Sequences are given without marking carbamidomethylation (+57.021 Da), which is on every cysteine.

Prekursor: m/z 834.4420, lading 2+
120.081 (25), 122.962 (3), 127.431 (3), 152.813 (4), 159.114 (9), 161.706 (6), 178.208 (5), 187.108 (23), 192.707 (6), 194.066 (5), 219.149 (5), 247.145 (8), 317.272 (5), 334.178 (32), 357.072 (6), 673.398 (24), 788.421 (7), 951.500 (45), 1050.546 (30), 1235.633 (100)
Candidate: SVFVGQVYDQTGLVR
How sure: 99%
Close rivals: -
PTMs: none | Matched intensity: 88% | Bond coverage: 7 of 14 | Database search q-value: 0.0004 | Protein: Uncharacterized protein LOC113495921 (LOC113495921, A0A7E5VR17) | Observed mass: 1666.869 Da | Order taken from the database: S1-V2, G5-Q6, Q10-R15
Identified fragments: 673.40 = y6, 788.42 = y7, 951.50 = y8, 1050.55 = y9, 1235.63 = y11, 187.11 = b2, 334.18 = b3, 159.11 = a2, 219.15 = int(VF-CO), 247.15 = int(VF), 120.08 = imm(F)

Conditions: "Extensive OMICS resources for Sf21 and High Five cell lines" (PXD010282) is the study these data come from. The study's record names Spodoptera frugiperda and Trichoplusia ni. Sample conditions: strain: High Five; material: cells; extract: tryptic peptides, high pH reversed-phase prefractionated; method: MaxQuant Andromeda peak list, HCD FTMS. Cleavage enzyme: trypsin. Fragments with a clear isotope pattern were recalculated as singly charged ions.